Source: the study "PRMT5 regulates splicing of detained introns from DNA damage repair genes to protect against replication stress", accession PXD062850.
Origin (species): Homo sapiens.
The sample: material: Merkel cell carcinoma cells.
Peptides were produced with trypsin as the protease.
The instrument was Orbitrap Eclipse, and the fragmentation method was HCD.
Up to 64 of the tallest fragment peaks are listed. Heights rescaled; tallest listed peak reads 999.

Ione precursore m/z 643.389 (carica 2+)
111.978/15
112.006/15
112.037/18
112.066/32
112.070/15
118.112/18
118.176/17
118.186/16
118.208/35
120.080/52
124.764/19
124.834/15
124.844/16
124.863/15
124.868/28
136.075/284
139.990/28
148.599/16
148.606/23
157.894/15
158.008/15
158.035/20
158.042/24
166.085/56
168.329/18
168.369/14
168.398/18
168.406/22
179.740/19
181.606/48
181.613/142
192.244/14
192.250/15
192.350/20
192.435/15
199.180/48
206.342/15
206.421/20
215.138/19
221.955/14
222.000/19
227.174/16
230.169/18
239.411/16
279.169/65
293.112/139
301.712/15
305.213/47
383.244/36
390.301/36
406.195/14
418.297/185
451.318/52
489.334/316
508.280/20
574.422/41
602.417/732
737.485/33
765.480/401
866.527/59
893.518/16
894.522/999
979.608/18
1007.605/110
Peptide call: (+304.21)-IAIYELLF (99%)
Modified residues: a TMTpro tag on the N-terminus
Matched intensity: 78%
Bond coverage: 7 of 7
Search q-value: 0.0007
Source protein: Small ribosomal subunit protein eS10 (RPS10, P46783)
Protein positions: 9-16
Neutral mass: 1284.763 Da
Peptide ends: one end was not made by the enzyme
Order taken from the database: none
Annotation: 166.085 [y1 +F] | 279.169 [y2 +L] | 418.297 [b1 +(+304.21)-I] | 489.334 [b2 +A] | 602.417 [b3 +I] | 765.480 [b4 +Y] | 894.522 [b5 +E] | 1007.605 [b6 +L] | 390.301 [a1] | 574.422 [a3] | 737.485 [a4] | 866.527 [a5] | 979.608 [a6] | 199.180 [int LL-CO] | 227.174 [int LL] | 293.112 [int YE] | 406.195 [int IYE] | 120.080 [F immonium] | 136.075 [Y immonium] | 305.213 [whole tag]